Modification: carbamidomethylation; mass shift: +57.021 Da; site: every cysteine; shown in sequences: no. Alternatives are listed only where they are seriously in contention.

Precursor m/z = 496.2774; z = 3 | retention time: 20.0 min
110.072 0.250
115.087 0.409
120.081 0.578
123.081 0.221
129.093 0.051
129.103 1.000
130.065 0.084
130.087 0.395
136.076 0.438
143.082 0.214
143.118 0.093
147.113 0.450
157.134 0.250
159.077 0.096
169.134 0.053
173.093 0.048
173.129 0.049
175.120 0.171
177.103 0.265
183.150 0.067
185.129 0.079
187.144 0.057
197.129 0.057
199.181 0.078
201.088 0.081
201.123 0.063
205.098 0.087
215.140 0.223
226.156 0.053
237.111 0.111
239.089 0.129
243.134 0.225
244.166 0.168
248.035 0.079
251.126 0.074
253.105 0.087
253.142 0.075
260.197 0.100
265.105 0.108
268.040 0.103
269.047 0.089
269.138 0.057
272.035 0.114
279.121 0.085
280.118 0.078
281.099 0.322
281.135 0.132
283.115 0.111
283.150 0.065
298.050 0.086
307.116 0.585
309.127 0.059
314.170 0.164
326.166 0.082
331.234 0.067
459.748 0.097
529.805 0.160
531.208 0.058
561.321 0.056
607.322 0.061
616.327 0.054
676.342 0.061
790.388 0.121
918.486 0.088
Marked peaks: 147.113 = y1 +K, 260.197 = y2 +L, 331.234 = y3 +A, 561.321 = y5 +TE, 676.342 = y6 +D, 790.388 = y7 +N, 918.486 = y8 +K, 459.748 = y8 2+, 616.327 = y11 2+ +EAI, 143.082 = b2 +AA, 129.103 = y1-H2O, 130.087 = y1-NH3, 607.322 = y11-H2O 2+, 115.087 = a2, 314.170 = internal-ALE
Possible identities: {"AALEAIKNDTEALK": "99%"}
Calculated monoisotopic mass: 1485.8039 Da | Matched intensity: 33% | Bond coverage: 9 of 13 | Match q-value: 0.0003 | Source protein: DUF4398 domain-containing protein (NITMOv2_0279, A0A0K2G6Y9) | Precursor neutral mass: 1485.810 Da | Order not fixed by the main ion series: E4-I6, T10-E11

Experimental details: The material is from Nitrospira moscoviensis. Conditions of this sample: strain: M-1; genome: NZ_CP011801.1; material: cells; medium: NOB mineral salts medium with nitrite; setting: membrane bioreactor, steady state; extract: membrane protein fraction (DDM solubilised). Protease for the digest: trypsin. Measurements were performed with Q Exactive as the instrument.